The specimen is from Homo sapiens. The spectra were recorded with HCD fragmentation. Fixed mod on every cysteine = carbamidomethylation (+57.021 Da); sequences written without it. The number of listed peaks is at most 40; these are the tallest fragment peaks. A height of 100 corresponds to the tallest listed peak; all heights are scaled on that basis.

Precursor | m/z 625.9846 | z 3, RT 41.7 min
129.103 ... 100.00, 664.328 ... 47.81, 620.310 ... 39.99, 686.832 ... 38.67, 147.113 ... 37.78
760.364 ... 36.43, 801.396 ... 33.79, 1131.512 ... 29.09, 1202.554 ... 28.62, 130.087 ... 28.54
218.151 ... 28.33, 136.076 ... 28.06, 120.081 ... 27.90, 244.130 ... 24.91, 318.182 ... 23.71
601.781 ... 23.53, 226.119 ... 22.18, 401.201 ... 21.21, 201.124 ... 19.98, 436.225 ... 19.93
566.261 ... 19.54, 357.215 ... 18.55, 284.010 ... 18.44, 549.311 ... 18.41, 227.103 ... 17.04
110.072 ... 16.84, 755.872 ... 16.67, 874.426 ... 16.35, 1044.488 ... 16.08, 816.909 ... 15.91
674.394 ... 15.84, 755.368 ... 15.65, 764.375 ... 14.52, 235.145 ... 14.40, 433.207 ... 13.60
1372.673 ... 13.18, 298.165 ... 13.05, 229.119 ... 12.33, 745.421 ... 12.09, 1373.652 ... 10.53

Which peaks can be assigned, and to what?
immonium H at 110.072, immonium F at 120.081, y1-H2O at 129.103, y1-NH3 at 130.087, y1 at 147.113, y2-NH3 at 201.124, y2 at 218.151, b2-H2O at 226.119, b2-NH3 at 227.103, int(DL) at 229.119, b2 at 244.130, int(LFG) at 318.182, b3 at 357.215, y7++ at 401.201, int(DLFG) at 433.207, y4 at 436.225, y5 at 549.311, y10++ at 566.261, y11++ at 601.781, prec-NH3+++ at 620.310, y6 at 664.328, b6 at 674.394, y13++ at 686.832, b7 at 745.421, b14-H2O++ at 755.368, b14-NH3++ at 755.872, y14++ at 760.364, b14++ at 764.375, y7 at 801.396, y15++ at 816.909, y16++ at 874.426, y9 at 1044.488, y10 at 1131.512, y11 at 1202.554, y13 at 1372.673

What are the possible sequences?
KDLFGLASNEHDLSMAK (confident)

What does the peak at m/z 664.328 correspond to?
The signal at m/z 664.328 is annotated y6: the last 6 residues (DLSMAK), charge 1+.